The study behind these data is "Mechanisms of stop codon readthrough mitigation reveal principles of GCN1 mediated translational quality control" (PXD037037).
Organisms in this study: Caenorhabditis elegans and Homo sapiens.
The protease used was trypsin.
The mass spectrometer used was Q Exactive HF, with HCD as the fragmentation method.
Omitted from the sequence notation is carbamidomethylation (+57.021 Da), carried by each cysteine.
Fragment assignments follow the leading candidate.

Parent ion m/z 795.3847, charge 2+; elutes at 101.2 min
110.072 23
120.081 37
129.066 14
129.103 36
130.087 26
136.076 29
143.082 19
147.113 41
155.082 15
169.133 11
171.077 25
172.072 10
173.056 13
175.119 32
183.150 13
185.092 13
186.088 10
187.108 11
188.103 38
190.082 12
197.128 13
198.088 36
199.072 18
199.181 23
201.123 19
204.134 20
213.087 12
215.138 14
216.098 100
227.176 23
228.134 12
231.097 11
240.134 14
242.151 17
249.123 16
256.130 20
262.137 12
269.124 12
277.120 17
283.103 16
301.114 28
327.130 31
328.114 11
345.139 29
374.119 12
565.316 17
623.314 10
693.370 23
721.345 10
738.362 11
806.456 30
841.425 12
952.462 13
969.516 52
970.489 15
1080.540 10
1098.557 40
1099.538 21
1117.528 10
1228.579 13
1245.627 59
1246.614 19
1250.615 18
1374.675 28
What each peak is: y1 at 147.113, y2 at 262.137, y4 at 565.316, y5 at 693.370, y6 at 806.456, y7 at 969.516, y8 at 1098.557, y9 at 1245.627, y9(2+) at 623.314, y10 at 1374.675, y11(2+) at 738.362, b2 at 216.098, b3 at 345.139, y1-18 at 129.103, y1-17 at 130.087, y8-18 at 1080.540, b2-18 at 198.088, b2-17 at 199.072, b3-18 at 327.130, b3-17 at 328.114, a2 at 188.103, internal-TE-18 at 213.087, internal-TE at 231.097, internal-LQ at 242.151, internal-EF-28 at 249.123, internal-EF at 277.120, immonium F at 120.081, immonium Y at 136.076
Candidate: NTEFEYLQRFDK - 0.99
Modifications: none
Molecular formula: C72H104N18O23
Bond coverage: 10 of 11
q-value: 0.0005
Measured neutral mass: 1588.755 Da
Order taken from the database: R9-F10